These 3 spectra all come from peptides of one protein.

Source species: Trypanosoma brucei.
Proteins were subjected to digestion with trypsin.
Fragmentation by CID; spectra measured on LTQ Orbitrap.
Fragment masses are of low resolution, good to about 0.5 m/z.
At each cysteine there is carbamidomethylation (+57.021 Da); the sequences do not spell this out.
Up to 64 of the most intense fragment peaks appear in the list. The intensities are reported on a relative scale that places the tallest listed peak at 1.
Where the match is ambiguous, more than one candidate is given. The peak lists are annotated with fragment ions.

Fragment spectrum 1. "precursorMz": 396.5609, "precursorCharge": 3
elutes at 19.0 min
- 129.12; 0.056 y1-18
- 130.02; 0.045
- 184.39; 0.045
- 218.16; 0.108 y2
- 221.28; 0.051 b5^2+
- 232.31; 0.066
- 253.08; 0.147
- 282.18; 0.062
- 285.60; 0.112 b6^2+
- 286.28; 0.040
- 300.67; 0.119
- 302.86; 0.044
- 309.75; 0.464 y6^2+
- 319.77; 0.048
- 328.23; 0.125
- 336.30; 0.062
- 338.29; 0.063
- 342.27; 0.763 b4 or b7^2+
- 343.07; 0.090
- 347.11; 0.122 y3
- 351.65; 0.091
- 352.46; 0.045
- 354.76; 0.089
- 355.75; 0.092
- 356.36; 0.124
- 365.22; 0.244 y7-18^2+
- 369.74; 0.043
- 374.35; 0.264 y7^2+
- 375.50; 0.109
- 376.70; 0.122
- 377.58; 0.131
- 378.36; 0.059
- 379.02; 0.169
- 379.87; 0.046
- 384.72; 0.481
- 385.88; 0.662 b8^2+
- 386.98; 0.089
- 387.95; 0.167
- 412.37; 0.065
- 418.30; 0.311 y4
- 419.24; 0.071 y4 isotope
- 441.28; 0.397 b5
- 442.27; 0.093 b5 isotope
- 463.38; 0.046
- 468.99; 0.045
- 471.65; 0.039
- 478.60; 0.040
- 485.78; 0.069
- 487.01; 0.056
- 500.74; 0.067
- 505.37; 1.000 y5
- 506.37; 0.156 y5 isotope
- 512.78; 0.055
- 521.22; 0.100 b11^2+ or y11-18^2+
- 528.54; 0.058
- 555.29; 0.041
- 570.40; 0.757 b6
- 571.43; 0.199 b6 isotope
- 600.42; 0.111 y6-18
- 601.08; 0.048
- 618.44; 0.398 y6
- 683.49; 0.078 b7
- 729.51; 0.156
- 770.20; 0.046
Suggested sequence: KAAAVELSAEAK, probability 0.99

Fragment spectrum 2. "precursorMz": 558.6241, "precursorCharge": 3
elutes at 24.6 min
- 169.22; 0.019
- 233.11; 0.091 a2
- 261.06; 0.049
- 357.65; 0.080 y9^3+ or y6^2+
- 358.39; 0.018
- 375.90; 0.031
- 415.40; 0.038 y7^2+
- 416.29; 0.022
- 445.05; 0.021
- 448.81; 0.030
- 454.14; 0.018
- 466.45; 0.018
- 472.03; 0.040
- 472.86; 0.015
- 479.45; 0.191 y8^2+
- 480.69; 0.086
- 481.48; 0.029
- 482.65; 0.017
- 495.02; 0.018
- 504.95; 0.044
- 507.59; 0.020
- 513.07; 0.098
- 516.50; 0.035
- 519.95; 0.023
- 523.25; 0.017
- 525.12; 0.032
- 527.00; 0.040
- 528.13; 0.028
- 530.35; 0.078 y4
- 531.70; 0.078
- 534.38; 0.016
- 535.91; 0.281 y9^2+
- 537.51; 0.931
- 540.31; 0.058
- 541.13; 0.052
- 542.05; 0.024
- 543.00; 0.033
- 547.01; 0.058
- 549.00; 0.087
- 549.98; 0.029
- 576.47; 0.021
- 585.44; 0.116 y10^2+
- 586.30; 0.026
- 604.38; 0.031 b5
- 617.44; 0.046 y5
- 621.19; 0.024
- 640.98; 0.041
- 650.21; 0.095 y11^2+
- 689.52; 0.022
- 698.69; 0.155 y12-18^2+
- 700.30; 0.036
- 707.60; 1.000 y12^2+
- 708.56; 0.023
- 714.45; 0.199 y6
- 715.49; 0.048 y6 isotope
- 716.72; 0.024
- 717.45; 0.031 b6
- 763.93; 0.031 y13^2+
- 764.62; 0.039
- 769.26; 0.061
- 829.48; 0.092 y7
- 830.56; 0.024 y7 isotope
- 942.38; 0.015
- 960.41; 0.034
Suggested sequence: M[Oxidation]IDEVIKDPSNIQR, probability 0.99

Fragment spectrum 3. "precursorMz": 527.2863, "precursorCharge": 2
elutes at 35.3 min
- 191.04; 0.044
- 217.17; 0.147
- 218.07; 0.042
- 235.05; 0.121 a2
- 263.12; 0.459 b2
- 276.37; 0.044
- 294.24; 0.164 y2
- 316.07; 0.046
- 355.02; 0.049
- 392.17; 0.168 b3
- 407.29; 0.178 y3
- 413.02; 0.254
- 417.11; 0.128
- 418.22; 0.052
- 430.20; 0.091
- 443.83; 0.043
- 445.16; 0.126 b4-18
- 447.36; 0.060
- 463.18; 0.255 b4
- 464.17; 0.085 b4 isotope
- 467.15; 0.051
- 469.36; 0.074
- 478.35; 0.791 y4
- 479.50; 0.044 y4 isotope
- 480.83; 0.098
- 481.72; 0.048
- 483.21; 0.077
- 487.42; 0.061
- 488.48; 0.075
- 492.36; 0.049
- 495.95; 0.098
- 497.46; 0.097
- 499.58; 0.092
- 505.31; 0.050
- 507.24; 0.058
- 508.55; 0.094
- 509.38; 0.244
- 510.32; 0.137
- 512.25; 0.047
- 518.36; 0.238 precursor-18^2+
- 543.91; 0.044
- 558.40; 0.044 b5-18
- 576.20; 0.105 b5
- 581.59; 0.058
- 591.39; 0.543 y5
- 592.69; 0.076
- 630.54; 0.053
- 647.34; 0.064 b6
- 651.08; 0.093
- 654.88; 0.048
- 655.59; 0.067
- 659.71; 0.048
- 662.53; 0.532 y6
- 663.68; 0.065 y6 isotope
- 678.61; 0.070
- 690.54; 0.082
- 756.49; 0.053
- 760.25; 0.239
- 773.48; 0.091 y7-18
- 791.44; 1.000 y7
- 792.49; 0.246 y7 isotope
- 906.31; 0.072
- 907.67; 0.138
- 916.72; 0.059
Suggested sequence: FDEAIALFK, probability 0.99

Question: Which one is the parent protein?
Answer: Stress-induced protein sti1, putative (Tb05.26K5.210, Q57ZX0).

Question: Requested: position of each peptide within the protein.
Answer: MIDEVIKDPSNIQR (157-170), KAAAVELSAEAK (214-225), FDEAIALFK (318-326).

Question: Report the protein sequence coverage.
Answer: covered=35; length=550 residues; coverage=6%